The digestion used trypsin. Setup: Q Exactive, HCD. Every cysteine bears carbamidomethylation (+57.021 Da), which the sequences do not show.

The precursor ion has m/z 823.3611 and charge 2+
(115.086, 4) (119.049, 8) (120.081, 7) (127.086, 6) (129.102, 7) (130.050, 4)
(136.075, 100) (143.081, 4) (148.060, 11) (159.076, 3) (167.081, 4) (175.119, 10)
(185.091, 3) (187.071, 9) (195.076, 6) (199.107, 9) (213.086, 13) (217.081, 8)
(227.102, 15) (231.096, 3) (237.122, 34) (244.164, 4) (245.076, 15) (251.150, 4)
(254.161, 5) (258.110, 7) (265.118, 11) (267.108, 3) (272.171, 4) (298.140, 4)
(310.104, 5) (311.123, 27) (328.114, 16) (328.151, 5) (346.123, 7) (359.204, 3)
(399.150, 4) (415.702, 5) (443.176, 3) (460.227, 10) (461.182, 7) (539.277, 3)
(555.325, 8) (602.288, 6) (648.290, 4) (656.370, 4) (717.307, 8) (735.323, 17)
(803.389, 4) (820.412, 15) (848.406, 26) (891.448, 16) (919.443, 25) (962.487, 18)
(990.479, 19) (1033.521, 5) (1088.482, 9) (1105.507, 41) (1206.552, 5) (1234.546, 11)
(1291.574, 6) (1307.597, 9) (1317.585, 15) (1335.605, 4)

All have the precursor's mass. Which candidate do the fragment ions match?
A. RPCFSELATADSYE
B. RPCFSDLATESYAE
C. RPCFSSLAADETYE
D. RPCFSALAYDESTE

Option: C; peptide: RPCFSSLAADETYE. Matched ions (b and y): 5 for A, 3 for B, 12 for C and 3 for D.

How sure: 99%
Assignments: int. AA-CO = 115.086, F immonium = 120.081, y1-H2O+ = 130.050, Y immonium = 136.075, int. AA = 143.081, y1+ = 148.060, int. AD-CO = 159.076, int. AD = 187.071, int. ET-H2O = 213.086, int. DE-CO = 217.081, int. ET = 231.096, int. TY-CO = 237.122, int. DE = 245.076, b2+ = 254.161, int. TY = 265.118, y2+ = 311.123, int. DET-H2O = 328.114, int. DET = 346.123, b7-H2O++ = 415.702, b8++ = 460.227, b5+ = 648.290, b6-H2O+ = 717.307, b6+ = 735.323, a7+ = 820.412, b7+ = 848.406, a8+ = 891.448, b8+ = 919.443, a9+ = 962.487, b9+ = 990.479, b10-NH3+ = 1088.482, b10+ = 1105.507, a11+ = 1206.552, b11+ = 1234.546, a12+ = 1307.597, b12-H2O+ = 1317.585, b12+ = 1335.605